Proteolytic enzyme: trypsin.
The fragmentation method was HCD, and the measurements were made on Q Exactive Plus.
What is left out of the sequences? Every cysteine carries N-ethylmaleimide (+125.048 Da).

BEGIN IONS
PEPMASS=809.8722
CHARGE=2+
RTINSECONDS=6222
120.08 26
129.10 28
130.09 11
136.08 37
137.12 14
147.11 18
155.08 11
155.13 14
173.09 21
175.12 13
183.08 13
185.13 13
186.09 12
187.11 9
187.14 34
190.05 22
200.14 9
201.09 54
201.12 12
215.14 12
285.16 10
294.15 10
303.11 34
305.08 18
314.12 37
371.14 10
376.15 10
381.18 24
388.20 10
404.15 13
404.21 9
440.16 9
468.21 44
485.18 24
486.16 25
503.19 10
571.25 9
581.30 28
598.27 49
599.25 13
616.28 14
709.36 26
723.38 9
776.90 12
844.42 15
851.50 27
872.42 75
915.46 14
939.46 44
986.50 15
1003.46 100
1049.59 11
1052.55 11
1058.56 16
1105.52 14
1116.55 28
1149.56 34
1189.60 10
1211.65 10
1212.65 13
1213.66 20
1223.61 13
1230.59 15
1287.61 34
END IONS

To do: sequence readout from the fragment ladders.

The precursor m/z of 809.8722 at charge 2+ translates to a neutral mass of 1617.730 Da.

Series: y; read from: C-terminus; start: water plus a proton (19.018):
y1 147.11: +128.09 = K
y2 294.15: +147.04 = M(+15.99)
y3 381.18: +87.03 = S
y4 468.21: +87.03 = S
y5 581.30: +113.09 = L/I
y6 709.36: +128.06 = Q
y7 872.42: +163.06 = Y
y8 1003.46: +131.04 = M
y9 1116.55: +113.09 = L/I
y10 1230.59: +114.04 = N
y11 1287.61: +57.02 = G
End of the y ladder to MH+: 331.13 = a gap (residues unknown)

b ladder, starting at 1.007 for a proton, read from the N-terminus:
b2 201.09: +200.08 = possibly A + E (order not shown)
b ion 503.19: +302.10 = a gap (residues unknown)
b ion 616.28: +113.09 = L/I

From b 201.09, y 1287.61 and the neutral mass: 131.04 = M

These steps get as far as [200.08]MGNLMYQLSSM(ox)K, leaving the gaps open. Any L could be I.

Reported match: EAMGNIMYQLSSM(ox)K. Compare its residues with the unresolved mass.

200.08: EA, 200.080 by calculation
Total: 1617.720 Da calculated, 1617.730 Da from the precursor.

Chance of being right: 0.99
Labelled peaks:
129.10  y1-H2O+
130.09  y1-NH3+
136.08  imm Y
147.11  y1+
173.09  a2+
183.08  b2-H2O+
201.09  b2+
201.12  LS internal
285.16  GNI internal
294.15  y2+
303.11  MGN internal
314.12  b3-H2O+
371.14  b4-H2O+
381.18  y3+
404.21  y4-CH4SO+
468.21  y4+
485.18  b5-H2O+
486.16  b5-NH3+
503.19  b5+
581.30  y5+
598.27  b6-H2O+
599.25  b6-NH3+
616.28  b6+
709.36  y6+
872.42  y7+
939.46  y8-CH4SO+
1003.46  y8+
1052.55  y9-CH4SO+
1116.55  y9+
1223.61  y11-CH4SO+
1230.59  y10+
1287.61  y11+